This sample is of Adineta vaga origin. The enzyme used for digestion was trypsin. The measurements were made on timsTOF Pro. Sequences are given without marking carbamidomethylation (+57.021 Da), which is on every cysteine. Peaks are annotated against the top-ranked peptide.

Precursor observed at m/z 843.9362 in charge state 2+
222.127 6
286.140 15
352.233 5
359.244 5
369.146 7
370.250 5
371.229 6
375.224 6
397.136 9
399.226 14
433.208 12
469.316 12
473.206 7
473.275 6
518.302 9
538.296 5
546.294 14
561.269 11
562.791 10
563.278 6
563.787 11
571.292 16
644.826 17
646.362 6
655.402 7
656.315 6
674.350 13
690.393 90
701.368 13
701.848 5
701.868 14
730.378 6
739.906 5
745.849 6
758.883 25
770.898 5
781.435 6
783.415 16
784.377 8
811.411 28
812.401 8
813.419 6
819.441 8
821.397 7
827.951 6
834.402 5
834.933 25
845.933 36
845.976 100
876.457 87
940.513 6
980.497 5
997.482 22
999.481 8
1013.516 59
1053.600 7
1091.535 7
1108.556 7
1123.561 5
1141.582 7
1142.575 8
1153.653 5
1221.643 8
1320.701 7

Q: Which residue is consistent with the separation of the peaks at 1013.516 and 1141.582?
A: Measured gap 128.066 versus residue mass 128.059: a match to glutamine (Q).

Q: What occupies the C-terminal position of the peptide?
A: Arginine, R.

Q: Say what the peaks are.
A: 286.140 is b3; 359.244 is y3; 371.229 is a4; 399.226 is b4; 518.302 is a5; 546.294 is b5; 571.292 is y10^2+; 644.826 is y11^2+; 656.315 is b12-17^2+; 674.350 is b6; 690.393 is y6; 701.368 is y12^2+; 701.868 is y12^2+ isotope; 758.883 is y13^2+; 783.415 is a7; 811.411 is b7; 819.441 is y7; 834.933 is p-18^2+; 876.457 is y8; 997.482 is b9; 1013.516 is y9; 1123.561 is y10-18; 1141.582 is y10

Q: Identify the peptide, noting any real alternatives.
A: GIDLFQHGEPAYALR
ID confidence: very strong

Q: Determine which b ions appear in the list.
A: b3, b4, b5, b6, b7 and b9.